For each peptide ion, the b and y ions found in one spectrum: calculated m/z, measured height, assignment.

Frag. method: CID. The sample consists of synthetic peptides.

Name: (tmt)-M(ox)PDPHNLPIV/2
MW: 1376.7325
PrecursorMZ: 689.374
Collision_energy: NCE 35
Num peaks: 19
231.170 4 y2+
328.223 12 y3+
377.206 2 b1+
412.202 1 b5++
441.307 3 y4+
469.224 12 b6++
501.274 2 y9++
525.766 41 b7++
555.350 1 y5+
574.292 9 b8++
589.285 100 b3+
630.834 39 b9++
692.409 1 y6+
789.462 85 y7+
823.397 4 b5+
937.440 5 b6+
1001.541 2 y9+
1050.524 31 b7+
1147.577 3 b8+

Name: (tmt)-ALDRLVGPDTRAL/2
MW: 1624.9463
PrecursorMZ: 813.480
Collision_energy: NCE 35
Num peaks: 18
301.207 1 b1+
414.291 1 b2+
460.288 74 y4+
529.318 18 b3+
549.325 8 y10++
583.840 5 b9++
672.367 1 y6+
685.419 2 b4+
712.415 10 b11++
729.389 3 y7+
747.933 6 b12++
798.503 3 b5+
828.457 1 y8+
897.572 3 b6+
941.541 4 y9+
954.593 2 b7+
1097.643 12 y10+
1166.673 100 b9+

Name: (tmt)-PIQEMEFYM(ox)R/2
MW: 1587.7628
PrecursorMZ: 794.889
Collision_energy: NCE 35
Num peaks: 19
322.154 2 y2+
440.307 25 b2+
446.688 3 y6++
485.218 5 y3+
511.210 1 y7++
568.366 71 b3+
575.239 9 y8++
631.781 2 y9++
632.286 41 y4+
697.408 63 b4+
828.449 41 b5+
892.369 39 y6+
957.491 100 b6+
1021.412 9 y7+
1104.560 43 b7+
1149.470 17 y8+
1262.554 4 y9+
1267.623 20 b8+
1414.658 15 b9+

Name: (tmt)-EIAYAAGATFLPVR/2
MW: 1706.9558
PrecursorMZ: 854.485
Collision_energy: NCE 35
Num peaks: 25
359.213 85 b1+
371.240 24 y3+
430.753 1 y8++
472.297 70 b2+
484.324 11 y4+
543.334 96 b3+
631.393 11 y5+
706.397 87 b4+
732.440 22 y6+
777.434 95 b5+
803.477 14 y7+
848.472 19 b6+
860.499 37 y8+
905.493 23 b7+
931.536 75 y9+
976.530 25 b8+
1002.573 82 y10+
1077.578 14 b9+
1165.636 78 y11+
1224.646 8 b10+
1236.674 100 y12+
1337.730 47 b11+
1349.758 64 y13+
1434.783 2 b12+
1533.851 10 b13+

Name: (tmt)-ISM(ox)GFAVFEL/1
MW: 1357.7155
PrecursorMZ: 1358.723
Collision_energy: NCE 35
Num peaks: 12
430.286 3 b2+
577.322 6 b3+
634.343 6 b4+
725.387 1 y6+
781.412 18 b5+
782.408 1 y7+
852.449 41 b6+
929.444 2 y8+
951.517 83 b7+
1016.476 7 y9+
1098.586 56 b8+
1227.628 100 b9+

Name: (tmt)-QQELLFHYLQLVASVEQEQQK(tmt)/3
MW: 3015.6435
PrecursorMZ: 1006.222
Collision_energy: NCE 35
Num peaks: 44
376.276 10 y1+
486.287 2 b2+
504.334 8 y2+
563.316 15 b7++
615.330 7 b3+
632.393 14 y3+
644.848 14 b8++
687.875 3 y10++
701.390 15 b9++
728.414 4 b4+
744.417 2 y11++
761.435 17 y4+
765.419 83 b10++
808.446 10 y12++
821.961 55 b11++
841.498 8 b5+
871.496 100 b12++
889.494 21 y5+
907.014 89 b13++
950.530 15 b14++
988.567 10 b6+
1018.537 43 y6+
1064.586 34 b16++
1088.584 1 y16++
1117.605 17 y7+
1125.625 7 b7+
1128.615 25 b17++
1193.136 33 b18++
1201.668 3 y18++
1204.637 38 y8+
1257.166 31 b19++
1266.189 2 y19++
1275.674 36 y9+
1288.689 4 b8+
1321.195 37 b20++
1330.218 2 y20++
1374.743 14 y10+
1401.773 4 b9+
1487.827 4 y11+
1529.831 1 b10+
1615.885 3 y12+
1642.915 1 b11+
1728.969 2 y13+
1741.984 1 b12+

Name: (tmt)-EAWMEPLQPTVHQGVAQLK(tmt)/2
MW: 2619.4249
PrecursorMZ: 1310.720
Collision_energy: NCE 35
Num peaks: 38
376.276 3 y1+
430.250 9 b2+
489.360 6 y2+
616.329 24 b3+
617.418 8 y3+
688.456 13 y4+
703.919 2 y11++
747.370 29 b4+
787.524 3 y5+
844.545 19 y6+
873.017 9 y14++
876.412 85 b5+
888.951 2 b13++
917.461 2 b14++
937.539 1 y15++
966.996 3 b15++
972.604 15 y7+
973.465 10 b6+
1003.059 4 y16++
1066.543 9 b17++
1086.549 22 b7+
1096.098 4 y17++
1109.663 44 y8+
1123.085 9 b18++
1131.617 7 y18++
1208.731 7 y9+
1214.608 77 b8+
1406.832 100 y11+
1412.708 4 b10+
1511.777 12 b11+
1534.890 3 y12+
1647.974 3 y13+
1648.835 11 b12+
1745.027 67 y14+
1776.894 7 b13+
1833.916 2 b14+
1874.070 9 y15+
1932.984 6 b15+

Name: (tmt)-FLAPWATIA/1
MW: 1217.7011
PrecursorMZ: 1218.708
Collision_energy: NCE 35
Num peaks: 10
377.239 6 b1+
490.323 15 b2+
561.360 26 b3+
658.413 9 b4+
729.393 3 y7+
842.477 3 y8+
844.492 13 b5+
915.529 28 b6+
1016.577 29 b7+
1129.661 100 b8+

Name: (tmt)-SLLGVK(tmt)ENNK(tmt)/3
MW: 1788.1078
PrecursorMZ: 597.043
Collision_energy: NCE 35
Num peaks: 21
317.202 22 b1+
367.206 6 y4++
376.276 38 y1+
430.286 40 b2+
490.319 23 y2+
528.863 50 b6++
543.370 60 b3+
545.835 60 y5++
600.392 11 b4+
604.362 26 y3+
623.880 100 y7++
650.405 31 b8++
680.422 60 y8++
699.460 29 b5+
707.427 60 b9++
733.404 30 y4+
736.964 68 y9++
1056.718 2 b6+
1090.662 9 y5+
1185.761 1 b7+
1246.752 2 y7+

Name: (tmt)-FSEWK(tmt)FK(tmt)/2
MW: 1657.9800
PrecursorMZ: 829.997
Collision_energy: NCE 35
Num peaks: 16
376.276 82 y1+
377.239 49 b1+
464.271 28 b2+
523.344 60 y2+
533.844 61 y4++
568.829 37 b5++
593.313 99 b3+
598.366 14 y5++
641.882 67 y6++
779.393 34 b4+
880.602 60 y3+
1066.681 100 y4+
1136.651 71 b5+
1195.724 24 y5+
1282.756 88 y6+
1283.719 80 b6+

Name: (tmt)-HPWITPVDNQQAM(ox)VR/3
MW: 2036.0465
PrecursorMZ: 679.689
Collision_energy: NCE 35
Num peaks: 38
274.187 2 y2+
325.684 8 b3++
367.229 13 b1+
382.226 13 b4++
421.223 5 y3+
431.714 3 y7++
432.750 24 b5++
464.282 1 b2+
481.276 4 b6++
489.227 4 y8++
492.260 11 y4+
530.811 12 b7++
538.761 10 y9++
587.288 100 y10++
588.324 24 b8++
620.318 15 y5+
637.812 24 y11++
645.346 12 b9++
650.361 9 b3+
694.354 2 y12++
709.375 18 b10++
748.377 5 y6+
763.445 17 b4+
773.404 18 b11++
787.393 1 y13++
808.923 10 b12++
835.920 10 y14++
862.420 8 y7+
864.493 42 b5+
882.440 8 b13++
931.975 11 b14++
961.546 2 b6+
977.447 13 y8+
1060.614 2 b7+
1076.515 2 y9+
1173.568 19 y10+
1175.641 4 b8+
1274.616 5 y11+

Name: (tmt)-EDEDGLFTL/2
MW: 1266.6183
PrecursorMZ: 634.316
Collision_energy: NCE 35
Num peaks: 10
233.150 42 y2+
359.213 10 b1+
380.218 26 y3+
550.324 3 y5+
603.282 13 b3+
665.350 3 y6+
718.309 6 b4+
775.331 3 b5+
888.415 90 b6+
1035.483 100 b7+